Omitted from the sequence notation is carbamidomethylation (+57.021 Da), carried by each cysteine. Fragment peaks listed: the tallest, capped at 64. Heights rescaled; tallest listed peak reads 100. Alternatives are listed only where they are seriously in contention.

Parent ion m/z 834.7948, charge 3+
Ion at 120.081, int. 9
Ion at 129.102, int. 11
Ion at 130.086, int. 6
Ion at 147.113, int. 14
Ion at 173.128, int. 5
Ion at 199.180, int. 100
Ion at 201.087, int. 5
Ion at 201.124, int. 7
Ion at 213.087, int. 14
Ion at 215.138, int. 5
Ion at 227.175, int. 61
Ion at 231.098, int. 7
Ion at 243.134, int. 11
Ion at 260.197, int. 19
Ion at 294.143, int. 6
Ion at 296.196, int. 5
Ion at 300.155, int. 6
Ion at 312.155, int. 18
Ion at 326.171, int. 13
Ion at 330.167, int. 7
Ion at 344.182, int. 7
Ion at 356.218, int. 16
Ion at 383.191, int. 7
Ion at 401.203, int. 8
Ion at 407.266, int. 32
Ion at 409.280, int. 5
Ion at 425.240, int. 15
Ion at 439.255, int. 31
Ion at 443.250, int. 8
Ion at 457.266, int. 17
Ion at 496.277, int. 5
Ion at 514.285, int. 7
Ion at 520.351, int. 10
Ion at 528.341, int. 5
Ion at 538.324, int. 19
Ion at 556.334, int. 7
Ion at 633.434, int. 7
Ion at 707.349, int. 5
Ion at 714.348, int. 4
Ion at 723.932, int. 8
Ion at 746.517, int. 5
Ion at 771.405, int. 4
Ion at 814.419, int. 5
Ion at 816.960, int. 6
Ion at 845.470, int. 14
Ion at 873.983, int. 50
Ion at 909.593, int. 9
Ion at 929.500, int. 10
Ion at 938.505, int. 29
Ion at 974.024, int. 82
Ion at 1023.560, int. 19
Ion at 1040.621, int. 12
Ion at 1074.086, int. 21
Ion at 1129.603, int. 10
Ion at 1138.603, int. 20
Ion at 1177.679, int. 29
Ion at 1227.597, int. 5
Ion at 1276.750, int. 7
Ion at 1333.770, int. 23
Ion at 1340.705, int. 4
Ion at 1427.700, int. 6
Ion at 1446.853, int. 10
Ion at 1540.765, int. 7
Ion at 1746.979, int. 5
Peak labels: 147.113 -> y1 +K | 260.197 -> y2 +L | 407.266 -> y3 +F | 520.351 -> y4 +I | 633.434 -> y5 +L | 746.517 -> y6 +L | 1040.621 -> y8 +MY | 1177.679 -> y9 +H | 1276.750 -> y10 +V | 1333.770 -> y11 +G | 1446.853 -> y12 +L | 723.932 -> y12 2+ | 816.960 -> y14 2+ +GE | 845.470 -> y15 2+ +G | 873.983 -> y16 2+ +G | 938.505 -> y17 2+ +E | 974.024 -> y18 2+ +A | 1023.560 -> y19 2+ +V | 1074.086 -> y20 2+ +T | 1138.603 -> y21 2+ +E | 227.175 -> b2 +II | 356.218 -> b3 +E | 457.266 -> b4 +T | 556.334 -> b5 +V | 129.102 -> y1-H2O | 130.086 -> y1-NH3 | 929.500 -> y17-H2O 2+ | 1129.603 -> y21-H2O 2+ | 439.255 -> b4-H2O | 538.324 -> b5-H2O | 199.180 -> a2 | 528.341 -> a5 | 173.128 -> TV-CO internal | 201.087 -> AE internal | 201.124 -> TV internal | 213.087 -> ET-H2O internal | 215.138 -> IE-CO internal | 231.098 -> ET internal | 243.134 -> IE internal | 300.155 -> VAE internal | 312.155 -> ETV-H2O internal | 326.171 -> IET-H2O internal | 330.167 -> ETV internal | 344.182 -> IET internal | 401.203 -> ETVA internal | 443.250 -> IETV internal | 120.081 -> immonium F
Best candidate: IIETVAEGGGELGVHMYLLIFLK 99%
Modified residues: none | Precursor mass error: +0.9 ppm | Observed mass: 2501.363 Da | Residues whose order the peaks leave open: G10-E11, M16-Y17

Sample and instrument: The analysed material came from Homo sapiens. Enzymatic digestion was performed using trypsin. Note that fragmentation was by HCD.